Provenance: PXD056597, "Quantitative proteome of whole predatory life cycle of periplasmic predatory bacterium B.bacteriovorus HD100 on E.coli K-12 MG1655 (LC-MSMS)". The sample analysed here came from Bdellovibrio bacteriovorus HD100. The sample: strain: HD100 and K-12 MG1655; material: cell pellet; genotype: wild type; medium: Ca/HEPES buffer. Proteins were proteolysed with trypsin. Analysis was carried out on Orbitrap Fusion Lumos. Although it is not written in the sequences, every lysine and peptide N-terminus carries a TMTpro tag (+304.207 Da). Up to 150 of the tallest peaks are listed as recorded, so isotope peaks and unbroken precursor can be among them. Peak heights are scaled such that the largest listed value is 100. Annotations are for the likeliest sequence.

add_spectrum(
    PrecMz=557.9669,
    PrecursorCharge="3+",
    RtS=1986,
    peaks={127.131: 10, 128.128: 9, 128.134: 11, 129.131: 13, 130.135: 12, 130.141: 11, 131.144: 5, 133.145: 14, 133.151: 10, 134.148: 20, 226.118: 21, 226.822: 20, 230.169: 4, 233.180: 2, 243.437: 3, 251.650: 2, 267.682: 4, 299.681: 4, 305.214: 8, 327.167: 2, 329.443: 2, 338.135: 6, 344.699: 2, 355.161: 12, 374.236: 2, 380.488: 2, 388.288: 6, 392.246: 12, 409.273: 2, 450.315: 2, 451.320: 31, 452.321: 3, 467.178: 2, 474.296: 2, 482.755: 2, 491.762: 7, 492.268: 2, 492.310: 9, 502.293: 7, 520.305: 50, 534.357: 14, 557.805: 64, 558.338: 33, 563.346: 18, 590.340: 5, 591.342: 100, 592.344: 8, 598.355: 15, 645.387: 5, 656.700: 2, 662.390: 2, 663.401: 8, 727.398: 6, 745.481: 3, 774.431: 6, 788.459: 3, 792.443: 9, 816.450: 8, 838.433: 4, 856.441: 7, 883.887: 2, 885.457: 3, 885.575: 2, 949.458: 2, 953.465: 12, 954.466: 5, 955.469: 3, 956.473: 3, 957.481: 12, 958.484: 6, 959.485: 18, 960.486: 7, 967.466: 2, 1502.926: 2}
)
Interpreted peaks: {"451.320": "y_1+", "598.355": "y_2+", "299.681": "y_2++", "727.398": "y_3+", "856.441": "y_4+", "392.246": "b_1+", "520.305": "b_2+", "591.342": "b_3+", "816.450": "b_5+", "534.357": "y_2-CH4SO+", "267.682": "y_2-CH4SO++", "663.401": "y_3-CH4SO+", "792.443": "y_4-CH4SO+", "838.433": "y_4-H2O+", "967.466": "y_5-NH3+", "502.293": "b_2-H2O+", "492.310": "a_2+", "563.346": "a_3+", "788.459": "a_5+", "226.118": "int(PQ)", "355.161": "int(PQE)", "305.214": "whole tag", "127.131": "reporter ion", "128.128": "reporter ion", "128.134": "reporter ion", "129.131": "reporter ion", "130.135": "reporter ion", "130.141": "reporter ion", "131.144": "reporter ion", "133.145": "reporter ion", "133.151": "reporter ion", "134.148": "reporter ion", "452.321": "y_1+ M+1", "592.344": "b_3+ M+1"}
ID: SQAPQEEM(ox)K, 99%
Theoretical neutral mass: 1670.8795 Da | Error: -0.4 ppm | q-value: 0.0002